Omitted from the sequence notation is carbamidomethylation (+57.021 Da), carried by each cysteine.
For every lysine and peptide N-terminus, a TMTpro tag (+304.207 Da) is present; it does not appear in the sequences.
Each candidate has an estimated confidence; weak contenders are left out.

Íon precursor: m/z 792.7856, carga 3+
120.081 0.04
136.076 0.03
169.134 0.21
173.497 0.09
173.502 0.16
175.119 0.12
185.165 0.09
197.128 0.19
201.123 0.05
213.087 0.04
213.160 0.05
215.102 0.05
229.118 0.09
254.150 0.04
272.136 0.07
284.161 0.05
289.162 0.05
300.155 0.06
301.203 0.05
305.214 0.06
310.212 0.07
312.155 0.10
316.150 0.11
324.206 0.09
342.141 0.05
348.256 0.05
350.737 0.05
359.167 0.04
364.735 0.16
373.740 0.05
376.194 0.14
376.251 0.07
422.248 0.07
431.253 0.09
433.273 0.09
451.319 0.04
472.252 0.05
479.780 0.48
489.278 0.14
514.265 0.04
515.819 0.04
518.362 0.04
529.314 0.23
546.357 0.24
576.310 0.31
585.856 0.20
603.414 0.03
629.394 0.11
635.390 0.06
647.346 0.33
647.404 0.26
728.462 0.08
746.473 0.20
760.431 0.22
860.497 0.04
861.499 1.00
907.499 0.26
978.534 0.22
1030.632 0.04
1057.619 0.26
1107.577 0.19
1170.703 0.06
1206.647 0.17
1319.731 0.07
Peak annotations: 120.081 immonium F | 169.134 int PV-CO | 175.119 y1 | 185.165 int VI-CO | 197.128 int PV | 201.123 int TV | 213.087 int DP | 213.160 int VI | 215.102 int VD | 229.118 int VE | 272.136 y2-NH3 | 289.162 y2 | 300.155 int VEA | 305.214 intact tag | 310.212 int PVI | 312.155 int VDP | 316.150 int TVD | 348.256 a1 | 359.167 y3-NH3 | 376.194 y3 | 376.251 b1 | 433.273 b2 | 472.252 y4-NH3 | 489.278 y4 | 518.362 a3 | 546.357 b3 | 576.310 y5 | 629.394 b4-H2O | 647.346 y6 | 647.404 b4 | 728.462 b5-H2O | 746.473 b5 | 760.431 y7 | 861.499 b6 | 907.499 y8 | 978.534 y9 | 1057.619 b8 | 1107.577 y10 | 1170.703 b9 | 1206.647 y11 | 1319.731 y12
Rank 1: AGLTVDPVIVEAFLASLSNR - 99%
Modifications: only the fixed ones; Monoisotopic mass: 2375.3385 Da; Intensity explained: 74%; Bond coverage: 18 of 19; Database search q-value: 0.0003; Protein match: Phosphatidylinositol 4-kinase alpha (Pi4ka, O08662); Organism: Rattus norvegicus; Measured neutral mass: 2375.335 Da

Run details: Sample source (organism): Rattus norvegicus. Experimental condition: material: whole brain. Proteolytic enzyme: trypsin. Data were collected with HCD fragmentation on Orbitrap Fusion.